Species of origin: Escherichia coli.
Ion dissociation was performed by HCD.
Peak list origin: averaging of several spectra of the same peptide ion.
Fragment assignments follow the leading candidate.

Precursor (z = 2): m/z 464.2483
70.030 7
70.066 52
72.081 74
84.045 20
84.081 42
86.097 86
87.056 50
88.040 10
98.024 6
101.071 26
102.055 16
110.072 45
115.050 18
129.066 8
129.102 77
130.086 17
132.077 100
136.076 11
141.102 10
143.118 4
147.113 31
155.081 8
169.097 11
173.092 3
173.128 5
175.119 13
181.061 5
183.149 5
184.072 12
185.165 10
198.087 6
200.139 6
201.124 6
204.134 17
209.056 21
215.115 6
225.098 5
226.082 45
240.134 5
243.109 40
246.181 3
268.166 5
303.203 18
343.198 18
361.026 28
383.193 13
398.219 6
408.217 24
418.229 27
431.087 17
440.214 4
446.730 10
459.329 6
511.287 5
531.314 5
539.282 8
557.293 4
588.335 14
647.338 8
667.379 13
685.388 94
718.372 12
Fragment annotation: y1 at 147.113; y2 at 246.181; y3 at 303.203; y4 at 418.229; y5 at 531.314; y6 at 588.335; y7 at 685.388; y7++ at 343.198; b2 at 243.109; y1-H2O at 129.102; y1-NH3 at 130.086; b2-H2O at 225.098; b2-NH3 at 226.082; a1 at 87.056; a2 at 215.115; PG internal at 155.081; PGI internal at 268.166; PGIN[Deamidated] internal at 383.193; PGIN[Deamidated]G internal at 440.214; PGIN[Deamidated]GV internal at 539.282; Imm-P at 70.066; Imm-V at 72.081; Imm-Q-NH3 at 84.045; Imm-K-NH3 at 84.081; Imm-L/I at 86.097; Imm-Q at 101.071
Proposed peptide: NQPGIN[Deamidated]GVK (confident)
Formula: C39H66N12O14
Source protein: Iron-sulfur cluster carrier protein (mrp, P0AF08)
Order taken from the database: N1-Q2